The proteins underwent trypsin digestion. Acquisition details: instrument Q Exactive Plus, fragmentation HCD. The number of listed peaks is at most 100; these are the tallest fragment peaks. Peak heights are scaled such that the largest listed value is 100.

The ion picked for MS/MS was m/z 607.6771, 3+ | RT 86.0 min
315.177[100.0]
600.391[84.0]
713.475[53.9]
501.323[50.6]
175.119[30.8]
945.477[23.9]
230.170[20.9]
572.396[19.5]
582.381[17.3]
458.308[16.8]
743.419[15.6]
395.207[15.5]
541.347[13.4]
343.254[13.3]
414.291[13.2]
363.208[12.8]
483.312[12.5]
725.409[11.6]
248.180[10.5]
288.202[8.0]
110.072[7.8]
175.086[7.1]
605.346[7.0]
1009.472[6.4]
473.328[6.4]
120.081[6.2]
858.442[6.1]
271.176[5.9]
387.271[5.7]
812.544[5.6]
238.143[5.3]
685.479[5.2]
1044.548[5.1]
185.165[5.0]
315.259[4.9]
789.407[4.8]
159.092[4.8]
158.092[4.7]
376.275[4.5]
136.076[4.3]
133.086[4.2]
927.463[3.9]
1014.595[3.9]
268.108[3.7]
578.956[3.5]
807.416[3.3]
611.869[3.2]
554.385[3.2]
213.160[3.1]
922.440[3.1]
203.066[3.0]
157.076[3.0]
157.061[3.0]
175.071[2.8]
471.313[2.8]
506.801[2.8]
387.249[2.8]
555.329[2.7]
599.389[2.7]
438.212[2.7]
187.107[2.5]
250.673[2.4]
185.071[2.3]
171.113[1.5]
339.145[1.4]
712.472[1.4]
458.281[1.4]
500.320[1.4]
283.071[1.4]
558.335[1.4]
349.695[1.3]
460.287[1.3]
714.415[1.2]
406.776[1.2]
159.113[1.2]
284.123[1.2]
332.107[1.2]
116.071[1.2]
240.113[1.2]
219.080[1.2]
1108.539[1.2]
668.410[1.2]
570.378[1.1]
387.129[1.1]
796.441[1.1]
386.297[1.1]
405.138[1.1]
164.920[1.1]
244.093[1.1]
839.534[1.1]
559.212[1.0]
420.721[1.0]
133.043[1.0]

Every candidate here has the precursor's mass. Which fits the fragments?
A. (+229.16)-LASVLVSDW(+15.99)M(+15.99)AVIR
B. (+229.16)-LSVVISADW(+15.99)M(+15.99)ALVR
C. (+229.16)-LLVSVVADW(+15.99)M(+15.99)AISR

(+229.16)-LASVLVSDW(+15.99)M(+15.99)AVIR, listed as A. Match counts for b and y ions: 16 for A, 8 for B and 2 for C.

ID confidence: probable
Peak identities: 158.09 [y1-NH3], 159.09 [W immonium], 159.11 [int(SV-CO)], 171.11 [int(AV)], 175.07 [int(SD-CO)], 175.12 [y1], 185.17 [int(VL-CO)], 187.11 [int(SV)], 203.07 [int(SD)], 213.16 [int(VL)], 219.08 [int(M(+15.99)A)], 230.17 [tag ion], 271.18 [y2-NH3], 288.20 [y2], 315.26 [a1], 343.25 [b1], 386.30 [a2], 387.13 [int(SDW(+15.99)-H2O)], 387.27 [y3], 405.14 [int(SDW(+15.99))], 414.29 [b2], 458.31 [y4], 473.33 [a3], 483.31 [b3-H2O], 501.32 [b3], 541.35 [y5-CH4SO], 572.40 [a4], 582.38 [b4-H2O], 600.39 [b4], 605.35 [y5], 685.48 [a5], 713.48 [b5], 743.42 [y6-CH4SO], 807.42 [y6], 812.54 [b6], 858.44 [y7-CH4SO], 922.44 [y7], 945.48 [y8-CH4SO], 1009.47 [y8], 1014.60 [b8], 1044.55 [y9-CH4SO], 1108.54 [y9]